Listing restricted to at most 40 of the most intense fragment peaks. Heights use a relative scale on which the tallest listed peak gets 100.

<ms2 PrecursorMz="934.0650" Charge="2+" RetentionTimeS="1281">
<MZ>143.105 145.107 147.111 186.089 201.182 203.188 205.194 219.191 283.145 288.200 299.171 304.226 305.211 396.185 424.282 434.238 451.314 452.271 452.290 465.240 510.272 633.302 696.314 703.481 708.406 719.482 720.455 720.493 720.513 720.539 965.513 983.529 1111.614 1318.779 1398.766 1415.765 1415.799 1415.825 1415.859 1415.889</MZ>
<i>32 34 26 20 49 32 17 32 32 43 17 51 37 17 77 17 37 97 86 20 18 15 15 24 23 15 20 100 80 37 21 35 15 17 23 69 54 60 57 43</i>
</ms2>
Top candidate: (itraq8)-FPGQLNADLRK(itraq8) (0.90)
Calculated monoisotopic mass: 1866.0937 Da; Precursor error: +11.6 ppm; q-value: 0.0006; Order taken from the database: G3-D8, L9-R10
Fragment assignments: 451.314 y1, 720.513 y3, 1318.779 y9, 1415.825 y10, 708.406 y10++, 452.290 b1, 703.481 y3-NH3, 1398.766 b10-H2O, 424.282 a1, 299.171 internal GQL, 305.211 cleaved tag

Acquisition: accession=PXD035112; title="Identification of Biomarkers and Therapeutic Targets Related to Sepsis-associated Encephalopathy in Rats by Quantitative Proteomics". This one is from Rattus norvegicus. Whole brains (3 pooled per tube) lysed in SDS buffer, reduced, alkylated, trypsin digested, iTRAQ 8-plex labelled, high-pH reversed-phase fractionated into 12 fractions, nano-LC C18 with data-dependent acquisition on a TripleTOF 5600. Proteolysis was carried out with trypsin. The instrument used was TripleTOF 5600.